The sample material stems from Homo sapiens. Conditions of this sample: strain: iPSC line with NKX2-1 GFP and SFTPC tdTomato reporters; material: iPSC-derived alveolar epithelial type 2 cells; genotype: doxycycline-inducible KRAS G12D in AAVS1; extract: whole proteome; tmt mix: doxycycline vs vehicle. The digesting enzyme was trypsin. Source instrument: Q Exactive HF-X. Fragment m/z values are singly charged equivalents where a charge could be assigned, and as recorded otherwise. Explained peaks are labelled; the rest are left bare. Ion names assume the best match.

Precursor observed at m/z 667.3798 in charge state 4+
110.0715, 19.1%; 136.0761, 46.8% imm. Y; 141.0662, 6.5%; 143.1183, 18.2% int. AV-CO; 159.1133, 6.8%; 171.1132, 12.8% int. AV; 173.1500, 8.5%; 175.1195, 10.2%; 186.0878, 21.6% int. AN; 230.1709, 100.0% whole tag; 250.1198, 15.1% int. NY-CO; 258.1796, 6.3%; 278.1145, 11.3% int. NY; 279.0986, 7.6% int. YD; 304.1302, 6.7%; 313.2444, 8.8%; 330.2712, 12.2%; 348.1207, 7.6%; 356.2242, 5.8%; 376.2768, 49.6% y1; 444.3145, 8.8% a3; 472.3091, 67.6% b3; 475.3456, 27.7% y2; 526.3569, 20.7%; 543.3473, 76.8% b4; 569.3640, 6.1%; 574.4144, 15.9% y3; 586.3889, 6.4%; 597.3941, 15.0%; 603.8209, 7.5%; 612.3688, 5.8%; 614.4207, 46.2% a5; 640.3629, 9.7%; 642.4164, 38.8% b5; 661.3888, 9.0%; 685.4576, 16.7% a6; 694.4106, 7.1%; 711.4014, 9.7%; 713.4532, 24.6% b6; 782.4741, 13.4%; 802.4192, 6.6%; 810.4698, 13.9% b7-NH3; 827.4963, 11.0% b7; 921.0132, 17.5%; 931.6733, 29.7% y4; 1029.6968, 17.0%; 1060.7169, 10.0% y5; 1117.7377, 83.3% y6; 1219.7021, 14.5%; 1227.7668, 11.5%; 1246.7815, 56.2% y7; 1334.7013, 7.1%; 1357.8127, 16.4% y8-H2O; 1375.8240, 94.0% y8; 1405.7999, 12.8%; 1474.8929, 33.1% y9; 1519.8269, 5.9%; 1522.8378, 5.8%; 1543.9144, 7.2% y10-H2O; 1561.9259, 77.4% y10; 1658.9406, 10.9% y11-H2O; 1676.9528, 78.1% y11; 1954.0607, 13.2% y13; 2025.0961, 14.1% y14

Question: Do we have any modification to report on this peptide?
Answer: Yes, it is modified: a TMT 6/10/11-plex tag on K3, a TMT 6/10/11-plex tag on K16 and a TMT 6/10/11-plex tag on K19.

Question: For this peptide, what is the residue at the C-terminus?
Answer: Lysine (K).

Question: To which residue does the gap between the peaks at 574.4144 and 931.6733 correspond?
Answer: For a gap of 357.2589, the match is lysine (K) with a TMT 6/10/11-plex tag, with residue mass 357.2579.

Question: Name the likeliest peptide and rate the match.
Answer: GGK[TMT6plex]AVANYDSVEEGEK[TMT6plex]VVK[TMT6plex]
Reliability: 99%

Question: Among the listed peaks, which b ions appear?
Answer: b3, b4, b5, b6 and b7.

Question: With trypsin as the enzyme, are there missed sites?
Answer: 2 found, after K3 and K16.